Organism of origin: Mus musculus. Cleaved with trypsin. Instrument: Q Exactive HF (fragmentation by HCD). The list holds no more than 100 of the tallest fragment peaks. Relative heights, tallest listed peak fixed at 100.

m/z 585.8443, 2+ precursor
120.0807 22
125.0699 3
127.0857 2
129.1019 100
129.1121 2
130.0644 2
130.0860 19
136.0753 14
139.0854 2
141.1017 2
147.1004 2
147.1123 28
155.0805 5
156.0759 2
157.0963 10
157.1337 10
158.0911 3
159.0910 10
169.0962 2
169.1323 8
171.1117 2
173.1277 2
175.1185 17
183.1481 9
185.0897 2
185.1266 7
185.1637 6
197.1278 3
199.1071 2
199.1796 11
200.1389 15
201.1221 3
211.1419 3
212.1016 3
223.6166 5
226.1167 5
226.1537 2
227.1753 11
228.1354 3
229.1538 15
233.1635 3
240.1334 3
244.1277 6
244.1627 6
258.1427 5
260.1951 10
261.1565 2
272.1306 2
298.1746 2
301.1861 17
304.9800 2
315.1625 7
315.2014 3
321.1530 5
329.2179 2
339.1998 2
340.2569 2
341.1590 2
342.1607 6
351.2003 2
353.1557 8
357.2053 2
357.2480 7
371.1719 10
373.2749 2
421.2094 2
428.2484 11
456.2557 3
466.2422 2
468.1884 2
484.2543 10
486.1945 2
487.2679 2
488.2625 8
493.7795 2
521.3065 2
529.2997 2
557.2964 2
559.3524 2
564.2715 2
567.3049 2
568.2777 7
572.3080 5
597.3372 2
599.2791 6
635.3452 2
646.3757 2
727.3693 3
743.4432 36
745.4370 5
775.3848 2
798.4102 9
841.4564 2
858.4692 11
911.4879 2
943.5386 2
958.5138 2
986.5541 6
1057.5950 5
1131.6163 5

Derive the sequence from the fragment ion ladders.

Given a precursor m/z of 585.8443 and a charge of 2+, the neutral mass equals 1169.674 Da.

y series, read from the C-terminus, starting from water plus a proton (19.018):
y1 147.1123: +128.0945 = K
y2 260.1951: +113.0828 = L/I
y3 373.2749: +113.0798 = L/I
y4 559.3524: +186.0775 = W
y5 646.3757: +87.0233 = S
y6 743.4432: +97.0675 = P
y7 858.4692: +115.0260 = D
y8 986.5541: +128.0849 = K
y9 1057.5950: +71.0409 = A
End of the y ladder to MH+: 113.09 = L/I

b ladder, starting at 1.007 for a proton, read from the N-terminus:
b2 185.1266: +184.1193 = a gap, perhaps A + L/I
b4 428.2484: +243.1218 = a gap, perhaps D + K, or R + S
b ion 798.4102: +370.1618 = a gap, left open
b ion 911.4879: +113.0777 = L/I
What remains between the final b ion and the whole peptide (MH+, less water)? 241.18 = a gap, perhaps K + L/I

The spectrum is assigned to IAKDPSWIIK, calculated mass 1169.681 Da. Telling L from I takes more than these masses.

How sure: 99%
Peaks accounted for: y1-H2O (129.10) | y1-NH3 (130.09) | y1 (147.11) | a2 (157.13) | imm(W) (159.09) | b2 (185.13) | y2 (260.20) | AKD internal (315.16) | y3 (373.27) | b4 (428.25) | b8++ (456.26) | PSWI internal (484.25) | DPSW internal (486.19) | y8++ (493.78) | y9++ (529.30) | y4 (559.35) | PSWII internal (597.34) | y5 (646.38) | y6 (743.44) | b7 (798.41) | y7-NH3 (841.46) | y7 (858.47) | b8 (911.49) | y8 (986.55) | y9 (1057.60)